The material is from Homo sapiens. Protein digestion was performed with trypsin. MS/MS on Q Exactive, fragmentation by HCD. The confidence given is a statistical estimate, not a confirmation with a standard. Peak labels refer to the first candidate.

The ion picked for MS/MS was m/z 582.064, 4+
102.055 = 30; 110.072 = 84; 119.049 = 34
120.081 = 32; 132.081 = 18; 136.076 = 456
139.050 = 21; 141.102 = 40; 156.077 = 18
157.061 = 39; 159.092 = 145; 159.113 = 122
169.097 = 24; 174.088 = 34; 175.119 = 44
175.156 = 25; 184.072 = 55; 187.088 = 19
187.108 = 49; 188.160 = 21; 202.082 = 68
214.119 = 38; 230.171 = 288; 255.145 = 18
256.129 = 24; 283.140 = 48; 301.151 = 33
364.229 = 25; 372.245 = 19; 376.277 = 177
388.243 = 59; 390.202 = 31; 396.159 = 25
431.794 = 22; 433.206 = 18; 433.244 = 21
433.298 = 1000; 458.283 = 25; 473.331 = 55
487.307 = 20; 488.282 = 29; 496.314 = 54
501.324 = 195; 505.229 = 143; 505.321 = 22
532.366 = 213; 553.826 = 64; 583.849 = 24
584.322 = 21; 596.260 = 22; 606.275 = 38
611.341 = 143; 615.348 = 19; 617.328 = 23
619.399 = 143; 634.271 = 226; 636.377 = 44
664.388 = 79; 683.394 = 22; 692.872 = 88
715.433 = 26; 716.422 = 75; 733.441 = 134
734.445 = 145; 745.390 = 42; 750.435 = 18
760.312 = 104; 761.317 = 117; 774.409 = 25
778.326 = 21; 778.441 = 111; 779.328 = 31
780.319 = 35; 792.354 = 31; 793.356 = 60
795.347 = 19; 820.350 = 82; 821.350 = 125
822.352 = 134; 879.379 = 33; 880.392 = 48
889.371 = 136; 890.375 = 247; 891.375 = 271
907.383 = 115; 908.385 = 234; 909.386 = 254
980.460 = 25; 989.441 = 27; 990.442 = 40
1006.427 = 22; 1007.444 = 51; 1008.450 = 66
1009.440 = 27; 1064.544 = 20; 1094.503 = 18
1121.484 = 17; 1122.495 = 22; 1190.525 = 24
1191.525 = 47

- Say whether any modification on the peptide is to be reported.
  Modified: yes (a TMT 6/10/11-plex tag on the N-terminus, a TMT 6/10/11-plex tag on K11 and a TMT 6/10/11-plex tag on K13).

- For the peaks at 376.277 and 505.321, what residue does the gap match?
  Difference 129.044, in line with glutamate (E) (residue mass 129.043).

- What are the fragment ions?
  136.076 = Y immonium, 230.171 = cleaved tag, 501.324 = b3, 376.277 = y1, 611.341 = y6^2+, 778.441 = b5, 692.872 = y7^2+, 664.388 = b4, 553.826 = y5^2+, 388.243 = b2, 473.331 = a3, 496.314 = y4^2+, 102.055 = E immonium, 774.409 = y8^2+, 505.321 = y2, 431.794 = y3^2+, 487.307 = y2-18, 750.435 = a5

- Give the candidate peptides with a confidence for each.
    (tmt)-TGLYNYYDDEK(tmt)EK(tmt) (confidence 0.99)

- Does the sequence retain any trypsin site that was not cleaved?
  1, namely after K11.

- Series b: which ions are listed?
  b2, b3, b4 and b5.

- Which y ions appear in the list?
  y1, y2, y3, y4, y5, y6, y7 and y8.